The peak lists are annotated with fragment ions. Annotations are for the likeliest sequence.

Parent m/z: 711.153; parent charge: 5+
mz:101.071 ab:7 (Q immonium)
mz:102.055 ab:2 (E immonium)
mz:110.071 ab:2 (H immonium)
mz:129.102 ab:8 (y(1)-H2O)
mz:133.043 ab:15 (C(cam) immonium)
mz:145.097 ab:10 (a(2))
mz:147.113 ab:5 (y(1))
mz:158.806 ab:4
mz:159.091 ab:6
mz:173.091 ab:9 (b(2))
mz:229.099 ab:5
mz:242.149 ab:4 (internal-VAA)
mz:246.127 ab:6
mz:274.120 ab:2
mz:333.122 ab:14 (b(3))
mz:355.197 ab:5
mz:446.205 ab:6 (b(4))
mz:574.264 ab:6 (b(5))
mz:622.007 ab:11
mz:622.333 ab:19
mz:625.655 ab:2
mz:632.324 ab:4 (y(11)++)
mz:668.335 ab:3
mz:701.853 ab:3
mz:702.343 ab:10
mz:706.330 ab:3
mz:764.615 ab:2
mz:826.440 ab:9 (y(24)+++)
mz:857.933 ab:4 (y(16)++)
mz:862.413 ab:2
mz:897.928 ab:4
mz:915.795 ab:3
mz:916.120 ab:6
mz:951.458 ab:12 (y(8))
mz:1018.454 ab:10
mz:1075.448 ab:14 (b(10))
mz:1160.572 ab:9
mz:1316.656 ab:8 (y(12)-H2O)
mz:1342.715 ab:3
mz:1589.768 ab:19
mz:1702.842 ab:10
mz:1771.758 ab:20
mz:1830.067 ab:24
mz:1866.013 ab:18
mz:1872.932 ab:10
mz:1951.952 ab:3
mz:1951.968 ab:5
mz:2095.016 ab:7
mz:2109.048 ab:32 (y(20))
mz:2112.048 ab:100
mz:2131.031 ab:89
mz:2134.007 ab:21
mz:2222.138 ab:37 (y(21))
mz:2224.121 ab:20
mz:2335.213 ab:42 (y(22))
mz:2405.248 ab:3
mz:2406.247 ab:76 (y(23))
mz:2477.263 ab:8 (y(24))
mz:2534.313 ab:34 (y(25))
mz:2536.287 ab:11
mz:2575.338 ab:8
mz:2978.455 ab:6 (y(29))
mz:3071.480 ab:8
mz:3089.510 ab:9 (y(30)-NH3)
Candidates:
1. TAC(cam)IQSENNGAALLSAHVGHSVAAQISNNMTEKK (confidence 90%)
Modifications: carbamidomethylation on C3
Theoretical neutral mass: 3550.7257 Da
Source protein: Rab3 GTPase-activating protein non-catalytic subunit (RAB3GAP2, Q9H2M9)
Order not shown by the fragments: T1-A2, S6-N9, S15-V18, G19-A23, A24-I26, S27-K33

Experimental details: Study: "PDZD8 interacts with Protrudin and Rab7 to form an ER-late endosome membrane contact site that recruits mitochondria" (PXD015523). Sampled organism(s): Homo sapiens. Experimental condition: strain: HCT116; material: cells; treatment: DSP crosslinking; extract: immunoprecipitation, on-bead tryptic digest. The protease here was trypsin. Instrument of acquisition: Q Exactive Plus. Processing: isotope clusters collapsed and converted to charge 1; other peaks left as measured.